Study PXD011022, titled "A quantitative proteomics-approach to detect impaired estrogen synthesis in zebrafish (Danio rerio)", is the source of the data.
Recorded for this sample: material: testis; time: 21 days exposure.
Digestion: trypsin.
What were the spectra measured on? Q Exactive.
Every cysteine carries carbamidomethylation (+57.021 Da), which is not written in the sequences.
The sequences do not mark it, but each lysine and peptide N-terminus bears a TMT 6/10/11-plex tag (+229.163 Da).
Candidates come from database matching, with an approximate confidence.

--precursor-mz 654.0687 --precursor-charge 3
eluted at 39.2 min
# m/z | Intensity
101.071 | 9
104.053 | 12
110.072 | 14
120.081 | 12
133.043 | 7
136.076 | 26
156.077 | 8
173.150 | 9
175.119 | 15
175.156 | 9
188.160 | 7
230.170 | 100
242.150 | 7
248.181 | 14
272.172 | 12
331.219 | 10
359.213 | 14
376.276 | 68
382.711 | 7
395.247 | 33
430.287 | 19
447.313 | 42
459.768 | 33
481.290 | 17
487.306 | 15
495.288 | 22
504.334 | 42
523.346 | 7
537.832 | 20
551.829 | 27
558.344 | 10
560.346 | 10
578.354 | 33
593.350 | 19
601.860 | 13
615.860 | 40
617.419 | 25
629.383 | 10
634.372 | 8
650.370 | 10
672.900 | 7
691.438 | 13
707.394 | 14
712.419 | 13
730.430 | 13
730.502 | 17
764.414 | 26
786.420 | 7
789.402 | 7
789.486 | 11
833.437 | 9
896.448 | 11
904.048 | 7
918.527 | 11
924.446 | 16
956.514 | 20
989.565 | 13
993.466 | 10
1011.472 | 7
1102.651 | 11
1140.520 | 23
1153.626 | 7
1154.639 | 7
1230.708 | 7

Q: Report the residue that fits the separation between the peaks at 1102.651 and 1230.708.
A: Gap of 128.057 observed, consistent with residue mass 128.059 for glutamine (Q).

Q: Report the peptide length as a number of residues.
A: Number of residues: 11.

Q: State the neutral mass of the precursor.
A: Multiplying (m/z − 1.00728) by 3 gives a neutral mass of 1959.184 Da.

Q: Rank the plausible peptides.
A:
1. SKDEALQLIQK (almost certain)

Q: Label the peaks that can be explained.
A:
- 376.276: y1
- 504.334: y2
- 617.419: y3
- 730.502: y4
- 789.486: b3
- 395.247: b3^2
- 918.527: b4
- 459.768: b4^2
- 989.565: b5
- 495.288: b5^2
- 1102.651: b6
- 551.829: b6^2
- 1230.708: b7
- 615.860: b7^2
- 487.306: y2-NH3
- 101.071: imm(Q)
- 230.170: intact tag
Probable co-eluting peptide: TVYGGGCSEMLMAK/3 at m/z 654.67, with b2 430.287, y2 447.313, y3 578.354, b3 593.350, b4 650.370, y4 691.438, b5 707.394, b6 764.414, b7 924.446, b8 1011.472, b9 1140.520